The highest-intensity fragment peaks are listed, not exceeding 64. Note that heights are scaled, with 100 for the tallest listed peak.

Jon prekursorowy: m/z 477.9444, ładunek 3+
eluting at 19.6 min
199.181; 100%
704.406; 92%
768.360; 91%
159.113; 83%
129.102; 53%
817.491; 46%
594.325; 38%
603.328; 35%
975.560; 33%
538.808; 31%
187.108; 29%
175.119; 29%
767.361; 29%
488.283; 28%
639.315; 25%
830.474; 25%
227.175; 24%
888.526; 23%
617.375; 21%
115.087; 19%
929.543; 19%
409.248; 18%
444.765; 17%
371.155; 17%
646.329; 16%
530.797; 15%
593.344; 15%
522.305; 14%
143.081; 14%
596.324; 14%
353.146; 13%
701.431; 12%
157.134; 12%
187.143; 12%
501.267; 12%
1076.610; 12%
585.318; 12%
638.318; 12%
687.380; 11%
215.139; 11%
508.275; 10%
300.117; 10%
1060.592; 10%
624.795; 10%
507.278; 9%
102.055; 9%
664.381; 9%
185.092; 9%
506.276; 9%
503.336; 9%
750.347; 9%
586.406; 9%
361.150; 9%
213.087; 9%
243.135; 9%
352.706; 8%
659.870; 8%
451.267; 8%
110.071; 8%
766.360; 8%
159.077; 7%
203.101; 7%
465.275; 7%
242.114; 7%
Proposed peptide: LIETSALSNTVKR
Chance of being right: 99%
Not ruled out: nothing close
PTMs: none
Chemical formula: C61H110N18O21
Calculated mass: 1430.8093 Da
Precursor mass error: +1.4 ppm
Share of listed intensity explained: 46%
Cleavages seen: 10 of 12
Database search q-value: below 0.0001
Organism: Akkermansia muciniphila
Precursor neutral mass: 1430.811 Da
Order not shown by the fragments: T10-K12
Peak labels:
175.119,y1+
503.336,y4+
617.375,y5+
704.406,y6+
352.706,y6++
817.491,y7+
409.248,y7++
888.526,y8+
444.765,y8++
975.560,y9+
488.283,y9++
1076.610,y10+
538.808,y10++
603.328,y11++
659.870,y12++
227.175,b2+
687.380,y6-NH3+
594.325,y11-H2O++
199.181,a2+
159.077,internal SA
215.139,internal IE-CO
243.135,internal IE
102.055,imm. E

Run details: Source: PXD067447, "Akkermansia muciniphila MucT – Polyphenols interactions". The sample was prepared from Akkermansia muciniphila ATCC BAA-835. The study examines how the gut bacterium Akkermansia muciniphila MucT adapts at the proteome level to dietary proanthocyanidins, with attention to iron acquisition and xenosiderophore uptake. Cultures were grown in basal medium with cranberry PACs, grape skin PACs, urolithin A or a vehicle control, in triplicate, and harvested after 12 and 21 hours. Recorded for this sample: strain: MucT (ATCC BAA-835); material: cells; medium: basal medium; treatment: vehicle control; time: 21 h. The proteins were cleaved with trypsin. Run on Orbitrap Exploris 480, fragmented with HCD.